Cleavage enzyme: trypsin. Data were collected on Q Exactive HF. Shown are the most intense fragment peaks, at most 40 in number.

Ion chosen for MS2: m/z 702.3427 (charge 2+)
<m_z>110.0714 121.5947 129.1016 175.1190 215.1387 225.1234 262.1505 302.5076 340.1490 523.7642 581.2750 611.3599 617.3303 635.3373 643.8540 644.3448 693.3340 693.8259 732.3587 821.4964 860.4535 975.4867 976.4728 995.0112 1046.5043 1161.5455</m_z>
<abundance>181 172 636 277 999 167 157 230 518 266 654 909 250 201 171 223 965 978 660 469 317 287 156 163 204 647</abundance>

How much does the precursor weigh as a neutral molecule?
The neutral mass is 1402.671 Da, from (m/z − 1.00728) × 2.

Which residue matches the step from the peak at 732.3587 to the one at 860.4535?
Peak-to-peak difference 128.0948; matches lysine (K), residue mass 128.0950.

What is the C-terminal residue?
Arginine, written R.

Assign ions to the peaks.
y1 +R at 175.1190, y2 +S at 262.1505, y5 +NQL at 617.3303, y6 +D at 732.3587, y7 +K at 860.4535, y8 +D at 975.4867, y9 +A at 1046.5043, y9²⁺ at 523.7642, y10 +D at 1161.5455, y10²⁺ at 581.2750, b2-H2O at 225.1234, b3-H2O at 340.1490, a2 at 215.1387, p-H2O²⁺ at 693.3340, p-NH3²⁺ at 693.8259

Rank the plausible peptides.
EIDADKDNQLSR, 99%

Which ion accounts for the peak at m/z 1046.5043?
The identity of the m/z 1046.5043 peak is y9: the last 9 residues (ADKDNQLSR), charge 1+.

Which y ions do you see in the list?
y1, y2, y5, y6, y7, y8, y9 and y10.

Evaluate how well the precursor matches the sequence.
The deviation from the calculated m/z of 702.3417 is +1.4 ppm.

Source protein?
peptidylprolyl isomerase (A0A7M7HAF1), residues 142 to 153 (not unique: other genes encoding it, 1).